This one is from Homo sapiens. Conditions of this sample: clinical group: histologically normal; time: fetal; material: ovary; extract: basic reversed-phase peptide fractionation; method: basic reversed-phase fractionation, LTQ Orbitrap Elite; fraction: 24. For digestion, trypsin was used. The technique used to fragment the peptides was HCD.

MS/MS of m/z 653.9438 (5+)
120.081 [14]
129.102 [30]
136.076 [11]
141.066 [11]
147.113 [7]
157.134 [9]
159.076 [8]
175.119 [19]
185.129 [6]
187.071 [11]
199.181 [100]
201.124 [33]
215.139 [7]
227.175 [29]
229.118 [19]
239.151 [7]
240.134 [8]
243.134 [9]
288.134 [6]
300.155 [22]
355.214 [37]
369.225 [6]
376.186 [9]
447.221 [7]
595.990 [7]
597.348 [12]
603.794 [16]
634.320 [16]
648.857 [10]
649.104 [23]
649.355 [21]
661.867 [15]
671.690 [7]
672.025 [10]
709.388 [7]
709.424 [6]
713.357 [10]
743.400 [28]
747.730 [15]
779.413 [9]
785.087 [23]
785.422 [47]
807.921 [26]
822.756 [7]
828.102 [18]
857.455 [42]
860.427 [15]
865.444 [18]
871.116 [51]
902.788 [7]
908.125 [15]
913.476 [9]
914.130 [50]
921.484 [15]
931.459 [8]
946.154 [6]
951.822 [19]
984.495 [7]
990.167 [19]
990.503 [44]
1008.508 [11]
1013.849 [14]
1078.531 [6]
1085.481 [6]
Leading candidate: IIADLEEEQRNLQVEYEQLKDQHLRR
Match probability: 0.99
Competing matches: n/a
Mods: none
Molecular formula: C140H229N43O47
Share of listed intensity explained: 67%
From protein: Utrophin (UTRN, P46939)
Location: 3266-3291
Precursor neutral mass: 3264.683 Da
Residues whose order the peaks leave open: Q9-L12, Q18-D21, Q22-R25
Ions assigned:
| m/z | ion |
|---|---|
| 136.076 | imm. Y |
| 157.134 | int(IA-CO) |
| 159.076 | int(AD-CO) |
| 175.119 | y1 |
| 185.129 | int(IA) |
| 187.071 | int(AD) |
| 199.181 | a2 |
| 201.124 | int(DL-CO) |
| 215.139 | int(LE-CO) |
| 227.175 | b2 |
| 229.118 | int(DL) |
| 243.134 | int(LE) |
| 300.155 | int(IAD) |
| 355.214 | y5++ |
| 597.348 | y9++ |
| 661.867 | y10++ |
| 709.424 | y5 |
| 743.400 | y11++ |
| 785.087 | y18+++ |
| 785.422 | y18+++ isotope |
| 807.921 | y12++ |
| 828.102 | y19+++ |
| 857.455 | y13++ |
| 871.116 | y20+++ |
| 914.130 | y21+++ |
| 921.484 | y14++ |
| 951.822 | y22+++ |
| 990.167 | y23+++ |
| 990.503 | y23+++ isotope |
| 1013.849 | y24+++ |